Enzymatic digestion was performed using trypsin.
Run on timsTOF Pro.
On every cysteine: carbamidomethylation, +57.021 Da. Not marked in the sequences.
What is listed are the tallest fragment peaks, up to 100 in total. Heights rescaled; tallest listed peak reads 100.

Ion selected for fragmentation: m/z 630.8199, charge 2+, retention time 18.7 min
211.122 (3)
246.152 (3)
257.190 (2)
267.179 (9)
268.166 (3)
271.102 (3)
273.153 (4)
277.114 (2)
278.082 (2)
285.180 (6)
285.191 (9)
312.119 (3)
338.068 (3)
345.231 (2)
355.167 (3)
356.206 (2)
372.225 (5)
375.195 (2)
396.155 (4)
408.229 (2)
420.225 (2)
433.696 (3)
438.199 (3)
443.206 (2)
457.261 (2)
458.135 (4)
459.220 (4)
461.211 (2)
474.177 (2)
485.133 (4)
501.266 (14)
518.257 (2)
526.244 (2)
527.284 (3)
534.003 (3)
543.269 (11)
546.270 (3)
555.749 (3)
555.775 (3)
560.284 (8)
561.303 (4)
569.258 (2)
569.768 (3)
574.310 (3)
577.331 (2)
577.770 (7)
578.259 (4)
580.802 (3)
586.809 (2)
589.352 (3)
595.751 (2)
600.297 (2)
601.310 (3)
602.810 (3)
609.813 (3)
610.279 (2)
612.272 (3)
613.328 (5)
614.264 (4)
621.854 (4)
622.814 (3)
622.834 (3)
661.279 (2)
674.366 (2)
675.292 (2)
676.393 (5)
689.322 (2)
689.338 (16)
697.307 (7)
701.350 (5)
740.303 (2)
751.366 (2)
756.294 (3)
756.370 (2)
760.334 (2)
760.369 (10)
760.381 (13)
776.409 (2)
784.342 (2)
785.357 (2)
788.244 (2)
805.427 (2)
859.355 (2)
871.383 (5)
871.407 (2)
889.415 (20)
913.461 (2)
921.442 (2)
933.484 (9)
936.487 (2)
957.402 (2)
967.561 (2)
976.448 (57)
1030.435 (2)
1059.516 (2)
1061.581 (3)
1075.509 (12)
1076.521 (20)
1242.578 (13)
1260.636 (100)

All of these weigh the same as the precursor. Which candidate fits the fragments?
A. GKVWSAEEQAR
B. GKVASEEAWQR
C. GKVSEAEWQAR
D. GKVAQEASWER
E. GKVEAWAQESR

C, i.e. GKVSEAEWQAR. b and y ions that find a matching peak: 4 for A, 6 for B, 11 for C, 4 for D and 3 for E.

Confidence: 0.99
Assignments: 246.152 y2; 267.179 b3-H2O; 268.166 b3-NH3; 285.191 b3; 356.206 y3-H2O; 372.225 b4; 501.266 b5; 543.269 y4-NH3; 560.284 y4; 689.338 y5; 701.350 b7; 760.369 y6; 871.407 y7-H2O; 889.415 y7; 976.448 y8; 1075.509 y9; 1260.636 precursor
Probable second peptide in the scan: AQKQESIESLK/2 at m/z 630.84, with 589.352 y5; 805.427 y7; 933.484 y8; 1061.581 y9